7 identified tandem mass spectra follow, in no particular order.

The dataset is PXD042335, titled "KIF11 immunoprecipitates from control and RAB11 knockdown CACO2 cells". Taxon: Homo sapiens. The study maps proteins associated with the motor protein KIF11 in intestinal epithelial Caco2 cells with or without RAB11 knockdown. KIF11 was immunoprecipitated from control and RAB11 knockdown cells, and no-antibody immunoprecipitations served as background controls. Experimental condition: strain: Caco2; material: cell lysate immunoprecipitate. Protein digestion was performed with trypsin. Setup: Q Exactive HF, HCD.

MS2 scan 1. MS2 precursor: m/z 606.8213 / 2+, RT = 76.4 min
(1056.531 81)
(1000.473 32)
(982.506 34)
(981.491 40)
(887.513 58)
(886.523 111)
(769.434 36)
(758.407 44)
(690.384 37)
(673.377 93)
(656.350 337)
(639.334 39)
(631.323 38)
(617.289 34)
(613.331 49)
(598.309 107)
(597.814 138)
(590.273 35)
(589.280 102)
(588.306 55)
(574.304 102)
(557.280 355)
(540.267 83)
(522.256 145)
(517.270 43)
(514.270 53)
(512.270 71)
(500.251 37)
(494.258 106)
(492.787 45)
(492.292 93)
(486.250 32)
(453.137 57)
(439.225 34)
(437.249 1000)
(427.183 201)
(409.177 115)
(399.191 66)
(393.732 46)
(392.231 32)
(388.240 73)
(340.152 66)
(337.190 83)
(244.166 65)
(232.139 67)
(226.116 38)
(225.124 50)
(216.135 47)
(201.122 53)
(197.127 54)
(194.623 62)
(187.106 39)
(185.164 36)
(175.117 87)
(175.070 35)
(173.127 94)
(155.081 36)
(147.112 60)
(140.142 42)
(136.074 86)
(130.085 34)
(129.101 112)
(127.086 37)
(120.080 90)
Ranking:
* [-17.0265]-QLDSIVGERGR [0.99]
PTMs: cyclisation to pyroglutamate on the N-terminus
Chemical formula: C50H85N17O18
Intensity explained: 64%
Cleavages seen: 8 of 10
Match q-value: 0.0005
Fragment assignments: [(437.249, "y8++"), (557.280, "y5-NH3"), (656.350, "y6-NH3"), (427.183, "b4"), (522.256, "b5-H2O"), (597.814, "precursor-H2O++"), (409.177, "b4-H2O"), (598.309, "precursor-NH3++"), (574.304, "y5"), (173.127, "internal SI-CO"), (673.377, "y6"), (175.117, "y1"), (540.267, "b5"), (337.190, "y6++"), (388.240, "y3"), (512.270, "a5"), (232.139, "y2"), (340.152, "b3"), (197.127, "a2"), (201.122, "internal SI"), (225.124, "b2"), (393.732, "y7++"), (981.491, "b9"), (639.334, "b6"), (500.251, "y4-NH3"), (769.434, "y7-NH3"), (486.250, "y9-NH3++")]

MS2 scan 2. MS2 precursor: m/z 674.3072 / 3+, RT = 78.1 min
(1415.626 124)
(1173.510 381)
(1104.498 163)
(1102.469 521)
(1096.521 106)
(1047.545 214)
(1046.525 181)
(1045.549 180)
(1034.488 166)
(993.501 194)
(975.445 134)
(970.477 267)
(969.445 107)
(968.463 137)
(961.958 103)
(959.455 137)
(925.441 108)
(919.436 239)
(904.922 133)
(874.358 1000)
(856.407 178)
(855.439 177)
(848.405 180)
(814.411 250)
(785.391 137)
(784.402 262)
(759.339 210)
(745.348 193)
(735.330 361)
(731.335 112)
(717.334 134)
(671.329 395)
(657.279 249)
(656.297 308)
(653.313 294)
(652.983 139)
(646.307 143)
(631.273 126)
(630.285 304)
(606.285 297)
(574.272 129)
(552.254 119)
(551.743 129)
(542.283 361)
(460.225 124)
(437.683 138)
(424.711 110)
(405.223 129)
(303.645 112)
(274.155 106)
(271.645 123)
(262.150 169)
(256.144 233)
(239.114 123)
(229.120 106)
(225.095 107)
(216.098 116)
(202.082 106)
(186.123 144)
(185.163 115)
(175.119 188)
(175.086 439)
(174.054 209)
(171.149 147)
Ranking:
* AREGSEEDLDALEHM[+15.9949]FR [0.99]
PTMs: oxidation on M15
Chemical formula: C83H129N25O32S
Intensity explained: 49%
Cleavages seen: 10 of 16
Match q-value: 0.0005
Organism: Homo sapiens
Fragment assignments: [(874.358, "b8"), (1102.469, "b10"), (671.329, "y5-CH4SO"), (1173.510, "b11"), (542.283, "y4-CH4SO"), (735.330, "y5"), (630.285, "b6"), (606.285, "y4"), (970.477, "y8-CH4SO"), (919.436, "y7"), (759.339, "b7"), (175.119, "y1"), (848.405, "y6"), (1034.488, "y8"), (437.683, "b8++"), (975.445, "y16++"), (405.223, "y3-CH4SO"), (574.272, "y9++"), (551.743, "b10++"), (1415.626, "b13"), (460.225, "y7++"), (271.645, "y4-CH4SO++"), (731.335, "a7"), (303.645, "y4++"), (424.711, "y6++"), (969.445, "b9-H2O")]

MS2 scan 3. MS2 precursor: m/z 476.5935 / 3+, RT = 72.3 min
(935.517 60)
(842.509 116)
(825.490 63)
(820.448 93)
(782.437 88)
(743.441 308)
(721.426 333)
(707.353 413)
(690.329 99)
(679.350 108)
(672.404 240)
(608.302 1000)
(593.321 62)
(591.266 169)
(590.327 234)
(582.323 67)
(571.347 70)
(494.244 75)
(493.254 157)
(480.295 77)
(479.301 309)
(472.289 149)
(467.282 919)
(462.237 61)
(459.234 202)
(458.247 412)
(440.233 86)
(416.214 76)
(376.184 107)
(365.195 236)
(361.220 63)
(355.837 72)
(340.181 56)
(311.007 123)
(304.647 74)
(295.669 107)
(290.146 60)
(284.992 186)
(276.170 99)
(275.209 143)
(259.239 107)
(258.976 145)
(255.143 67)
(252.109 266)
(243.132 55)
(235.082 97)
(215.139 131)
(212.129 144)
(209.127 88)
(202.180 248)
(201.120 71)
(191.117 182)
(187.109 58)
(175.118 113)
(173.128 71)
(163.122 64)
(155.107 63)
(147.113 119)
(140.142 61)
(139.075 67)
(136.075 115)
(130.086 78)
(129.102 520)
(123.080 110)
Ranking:
* NHLQDVLEGFKK [0.99]
PTMs: none
Chemical formula: C64H102N18O19
Intensity explained: 35%
Cleavages seen: 9 of 11
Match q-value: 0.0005
Organism: Homo sapiens
Fragment assignments: [(129.102, "y1-H2O"), (707.353, "b6"), (721.426, "y6"), (479.301, "y4"), (252.109, "b2"), (365.195, "b3"), (590.327, "y5-H2O"), (591.266, "b5-NH3"), (493.254, "b4"), (275.209, "y2"), (147.113, "y1"), (295.669, "y5-H2O++"), (690.329, "b6-NH3"), (235.082, "b2-NH3"), (820.448, "b7"), (130.086, "y1-NH3"), (304.647, "b5++"), (361.220, "y6++"), (462.237, "internal EGFK"), (935.517, "y8")]

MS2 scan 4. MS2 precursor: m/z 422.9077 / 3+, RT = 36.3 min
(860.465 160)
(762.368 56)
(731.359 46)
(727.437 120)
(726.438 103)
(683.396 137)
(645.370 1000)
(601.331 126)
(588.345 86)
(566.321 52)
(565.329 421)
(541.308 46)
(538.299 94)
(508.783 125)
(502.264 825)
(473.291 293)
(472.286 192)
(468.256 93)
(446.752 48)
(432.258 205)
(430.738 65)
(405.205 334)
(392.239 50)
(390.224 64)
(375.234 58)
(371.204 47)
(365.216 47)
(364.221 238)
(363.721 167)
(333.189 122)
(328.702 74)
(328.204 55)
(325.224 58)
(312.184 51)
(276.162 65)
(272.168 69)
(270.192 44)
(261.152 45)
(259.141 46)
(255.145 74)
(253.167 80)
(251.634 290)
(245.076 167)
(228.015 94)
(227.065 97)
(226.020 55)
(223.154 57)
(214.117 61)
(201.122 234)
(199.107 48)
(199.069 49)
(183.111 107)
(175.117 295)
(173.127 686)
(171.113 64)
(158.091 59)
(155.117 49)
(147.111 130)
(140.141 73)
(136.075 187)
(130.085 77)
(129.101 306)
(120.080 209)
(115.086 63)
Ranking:
* HLRPPQYVTR [0.99]
PTMs: none
Chemical formula: C57H91N19O14
Intensity explained: 19%
Cleavages seen: 7 of 9
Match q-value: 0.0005
Organism: Homo sapiens
Fragment assignments: [(565.329, "y9++"), (175.117, "y1"), (136.075, "imm(Y)"), (860.465, "y7"), (508.783, "y8++"), (538.299, "y4"), (276.162, "y2"), (430.738, "y7++"), (390.224, "b3-NH3"), (158.091, "y1-NH3"), (375.234, "y3"), (223.154, "a2"), (446.752, "b7++"), (365.216, "b6++"), (259.141, "y2-NH3")]

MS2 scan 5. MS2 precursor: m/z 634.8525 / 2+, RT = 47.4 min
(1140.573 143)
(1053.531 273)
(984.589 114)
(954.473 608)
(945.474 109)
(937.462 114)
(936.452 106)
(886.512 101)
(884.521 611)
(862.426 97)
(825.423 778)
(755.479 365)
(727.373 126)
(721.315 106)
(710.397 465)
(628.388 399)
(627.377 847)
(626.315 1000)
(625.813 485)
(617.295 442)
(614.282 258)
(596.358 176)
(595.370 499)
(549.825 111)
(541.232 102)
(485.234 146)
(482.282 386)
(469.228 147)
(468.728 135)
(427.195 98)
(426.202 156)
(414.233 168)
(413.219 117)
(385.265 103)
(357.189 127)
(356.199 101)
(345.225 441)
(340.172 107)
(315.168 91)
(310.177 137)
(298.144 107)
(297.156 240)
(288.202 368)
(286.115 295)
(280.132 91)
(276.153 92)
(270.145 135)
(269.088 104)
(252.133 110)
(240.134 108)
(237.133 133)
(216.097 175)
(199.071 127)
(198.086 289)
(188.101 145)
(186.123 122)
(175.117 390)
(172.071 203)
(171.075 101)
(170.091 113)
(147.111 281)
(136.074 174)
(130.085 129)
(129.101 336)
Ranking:
* GNNVEKPLELR [0.99]
PTMs: none
Chemical formula: C54H93N17O18
Intensity explained: 21%
Cleavages seen: 7 of 10
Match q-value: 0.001
Organism: Homo sapiens
Fragment assignments: [(627.377, "y5"), (884.521, "y7"), (175.117, "y1"), (288.202, "y2"), (755.479, "y6"), (286.115, "b3"), (172.071, "b2"), (269.088, "b3-NH3")]

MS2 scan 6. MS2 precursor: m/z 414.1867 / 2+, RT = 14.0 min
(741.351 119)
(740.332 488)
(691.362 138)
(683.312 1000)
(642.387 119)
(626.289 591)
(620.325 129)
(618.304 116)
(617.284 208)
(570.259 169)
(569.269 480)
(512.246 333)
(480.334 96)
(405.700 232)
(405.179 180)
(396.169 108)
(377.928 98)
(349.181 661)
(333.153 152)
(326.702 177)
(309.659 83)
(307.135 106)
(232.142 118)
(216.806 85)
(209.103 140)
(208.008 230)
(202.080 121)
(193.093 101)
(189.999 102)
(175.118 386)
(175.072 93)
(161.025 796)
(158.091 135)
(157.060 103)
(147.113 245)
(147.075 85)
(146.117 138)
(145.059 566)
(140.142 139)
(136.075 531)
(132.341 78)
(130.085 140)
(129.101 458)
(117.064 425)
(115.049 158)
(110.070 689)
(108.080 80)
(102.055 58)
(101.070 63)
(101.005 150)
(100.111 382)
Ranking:
* SGGGGYSSR [0.99]
PTMs: none
Chemical formula: C32H50N12O14
Intensity explained: 52%
Cleavages seen: 7 of 8
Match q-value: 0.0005
Organism: Homo sapiens
Fragment assignments: [(683.312, "y7"), (349.181, "y3"), (626.289, "y6"), (145.059, "b2"), (136.075, "imm(Y)"), (740.332, "y8"), (569.269, "y5"), (117.064, "a2"), (175.118, "y1"), (512.246, "y4"), (405.179, "precursor-H2O++"), (115.049, "internal GG"), (333.153, "y7-H2O++"), (158.091, "y1-NH3"), (202.080, "b3"), (157.060, "internal SS-H2O"), (175.072, "internal SS"), (147.075, "internal SS-CO")]

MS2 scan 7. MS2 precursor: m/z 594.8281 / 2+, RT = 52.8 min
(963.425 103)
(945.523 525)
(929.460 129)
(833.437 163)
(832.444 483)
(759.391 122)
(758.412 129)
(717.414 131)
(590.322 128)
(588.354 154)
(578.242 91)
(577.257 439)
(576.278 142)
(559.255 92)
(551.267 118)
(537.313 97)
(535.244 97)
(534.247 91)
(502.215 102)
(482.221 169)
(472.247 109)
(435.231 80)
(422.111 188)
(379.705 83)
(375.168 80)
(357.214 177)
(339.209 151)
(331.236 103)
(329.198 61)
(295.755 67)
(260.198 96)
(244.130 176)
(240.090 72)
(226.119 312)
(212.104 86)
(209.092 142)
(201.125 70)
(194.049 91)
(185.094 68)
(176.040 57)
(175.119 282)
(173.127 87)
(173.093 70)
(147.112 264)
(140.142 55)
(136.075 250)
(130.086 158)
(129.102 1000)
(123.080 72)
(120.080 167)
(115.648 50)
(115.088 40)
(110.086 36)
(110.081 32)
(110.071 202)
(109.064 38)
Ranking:
* DKLDETGVALK [0.95]
PTMs: none
Chemical formula: C51H89N13O19
Intensity explained: 46%
Cleavages seen: 7 of 10
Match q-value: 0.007
Organism: Homo sapiens
Fragment assignments: [(129.102, "y1-H2O"), (945.523, "y9"), (832.444, "y8"), (226.119, "b2-H2O"), (147.112, "y1"), (357.214, "b3"), (244.130, "b2"), (130.086, "y1-NH3"), (339.209, "b3-H2O"), (717.414, "y7"), (929.460, "b9"), (472.247, "b4"), (331.236, "y3"), (537.313, "y10++"), (260.198, "y2")]